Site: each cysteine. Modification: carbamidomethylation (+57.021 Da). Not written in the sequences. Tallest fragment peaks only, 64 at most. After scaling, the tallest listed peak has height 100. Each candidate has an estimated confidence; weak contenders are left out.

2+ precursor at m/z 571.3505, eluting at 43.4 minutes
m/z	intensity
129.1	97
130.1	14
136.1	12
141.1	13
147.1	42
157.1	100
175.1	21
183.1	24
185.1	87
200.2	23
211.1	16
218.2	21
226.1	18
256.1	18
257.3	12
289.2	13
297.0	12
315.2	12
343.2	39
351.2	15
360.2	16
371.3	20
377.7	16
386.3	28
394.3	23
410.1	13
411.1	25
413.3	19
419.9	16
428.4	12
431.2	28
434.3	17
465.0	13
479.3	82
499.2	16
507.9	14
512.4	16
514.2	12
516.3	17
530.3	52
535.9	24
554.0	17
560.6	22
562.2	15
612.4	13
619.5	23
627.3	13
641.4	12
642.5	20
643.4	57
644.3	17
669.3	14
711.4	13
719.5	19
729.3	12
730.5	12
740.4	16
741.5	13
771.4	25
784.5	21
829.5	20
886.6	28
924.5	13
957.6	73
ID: AIADKIVAAAAK (almost certain)
PTMs: none | Elemental formula: C51H92N14O15 | Theoretical neutral mass: 1140.6867 Da | Precursor error: -0.2 ppm | Share of listed intensity explained: 62% | Backbone bonds with an ion: 11 of 11 | Neutral mass: 1140.686 Da | Stretches of unproven order: none
Ions assigned: 147.1 y1; 218.2 y2; 289.2 y3; 360.2 y4; 431.2 y5; 530.3 y6; 643.4 y7; 771.4 y8; 386.3 y8^2; 886.6 y9; 957.6 y10; 479.3 y10^2; 535.9 y11^2; 185.1 b2; 256.1 b3; 371.3 b4; 499.2 b5; 612.4 b6; 711.4 b7; 924.5 b10; 129.1 y1-H2O; 200.2 y2-H2O; 413.3 y5-H2O; 157.1 a2; 343.2 a4 or y4-NH3; 562.2 parent-H2O^2; 644.3 y7 isotope

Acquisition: The study's record names Rhizobium sp. Leaf68 and Sphingomonas sp. Leaf257. Two leaf commensal bacteria, Sphingomonas Leaf257 and Rhizobium Leaf68, were recovered from Arabidopsis phyllosphere after mono- or co-colonization and their proteomes compared. Growth on agar served as a reference to in planta conditions. The aim was to test whether co-occurrence shifts proteome allocation. Protein cleavage by trypsin. Tandem mass spectra were obtained on Orbitrap Fusion by means of HCD fragmentation. Fragment m/z values are accurate only to about 0.5.